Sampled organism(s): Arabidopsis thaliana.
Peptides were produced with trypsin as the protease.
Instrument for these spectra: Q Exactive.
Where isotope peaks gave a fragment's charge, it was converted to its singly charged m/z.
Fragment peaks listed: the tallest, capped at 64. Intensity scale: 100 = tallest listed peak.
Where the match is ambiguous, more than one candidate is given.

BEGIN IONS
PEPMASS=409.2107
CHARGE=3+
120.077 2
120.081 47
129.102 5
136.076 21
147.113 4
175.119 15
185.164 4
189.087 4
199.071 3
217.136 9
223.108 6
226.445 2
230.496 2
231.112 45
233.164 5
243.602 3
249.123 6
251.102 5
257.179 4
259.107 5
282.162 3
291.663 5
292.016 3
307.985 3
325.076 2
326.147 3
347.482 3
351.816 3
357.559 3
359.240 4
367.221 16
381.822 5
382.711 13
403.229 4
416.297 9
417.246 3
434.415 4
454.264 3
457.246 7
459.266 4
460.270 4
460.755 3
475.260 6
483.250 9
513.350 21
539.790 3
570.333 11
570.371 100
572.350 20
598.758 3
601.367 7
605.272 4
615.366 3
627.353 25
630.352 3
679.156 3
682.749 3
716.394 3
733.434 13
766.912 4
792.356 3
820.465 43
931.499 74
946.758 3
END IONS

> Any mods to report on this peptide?
No, nothing to report.

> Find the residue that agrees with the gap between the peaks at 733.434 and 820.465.
Gap of 87.031 observed, consistent with residue mass 87.032 for serine (S).

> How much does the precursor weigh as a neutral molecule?
1224.610 Da. Working: subtract the proton mass 1.00728 from the m/z, then multiply by 3.

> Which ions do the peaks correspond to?
Imm-F = 120.081, Imm-Y = 136.076, y1 = 175.119, internal SY-CO = 223.108, a2 = 249.123, internal SY = 251.102, y4++ = 257.179, b2-H2O = 259.107, y6++ = 367.221, y3 = 416.297, y8++ = 475.260, y4 = 513.350, y9-H2O++ = 539.790, y5 = 570.371, y6 = 733.434, y7 = 820.465, y8-H2O = 931.499

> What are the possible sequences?
EFESYGPIKR
Probability correct: 99%
Alternative assignments: nothing close

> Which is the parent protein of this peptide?
U1 small nuclear ribonucleoprotein 70 kDa (RNU1, Q42404), residues 157 to 166 (shared; other genes: 2).

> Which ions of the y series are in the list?
y1, y3, y4, y5, y6, y7 and y8.